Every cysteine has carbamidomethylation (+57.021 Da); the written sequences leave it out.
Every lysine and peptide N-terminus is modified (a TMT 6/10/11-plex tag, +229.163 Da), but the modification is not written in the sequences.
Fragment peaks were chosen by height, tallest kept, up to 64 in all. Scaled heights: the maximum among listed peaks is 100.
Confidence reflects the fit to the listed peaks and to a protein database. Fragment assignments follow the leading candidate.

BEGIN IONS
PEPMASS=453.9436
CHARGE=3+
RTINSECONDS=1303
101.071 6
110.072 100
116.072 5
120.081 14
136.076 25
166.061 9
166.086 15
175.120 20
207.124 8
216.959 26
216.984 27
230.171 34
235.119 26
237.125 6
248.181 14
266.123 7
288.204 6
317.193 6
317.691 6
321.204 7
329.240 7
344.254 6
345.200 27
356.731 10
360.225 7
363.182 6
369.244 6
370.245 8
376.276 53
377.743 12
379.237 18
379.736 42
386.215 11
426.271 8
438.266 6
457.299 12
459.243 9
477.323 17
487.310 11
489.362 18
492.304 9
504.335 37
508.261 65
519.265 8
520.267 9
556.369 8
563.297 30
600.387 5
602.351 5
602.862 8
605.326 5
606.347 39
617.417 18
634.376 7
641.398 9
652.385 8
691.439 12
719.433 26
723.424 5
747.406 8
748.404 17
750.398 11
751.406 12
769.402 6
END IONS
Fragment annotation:
y1 +K	376.28
y2 +Q	504.34
y3 +H	641.40
y3 2+	321.20
y4 2+ +L	377.74
b1 +V	329.24
b2 +Y	492.30
b3 +N	606.35
b4 +L	719.43
y2-NH3	487.31
a4	691.44
imm(Q)	101.07
imm(H)	110.07
imm(Y)	136.08
cleaved tag	230.17
First choice: VYNLHQK
Assignment confidence: 99%
PTMs: only the fixed ones
Elemental formula: C57[13C]8H104N14[15N]2O15
Calculated monoisotopic mass: 1358.8076 Da
Matched intensity: 38%
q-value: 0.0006
Organism: Rattus norvegicus

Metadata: The sample comes from Rattus norvegicus. Sample details: material: adenohypophysis; multiplexed conditions: negative control and GnRH (gonadorelin) treated. The sample was digested using trypsin. Instrument: Q Exactive HF, HCD.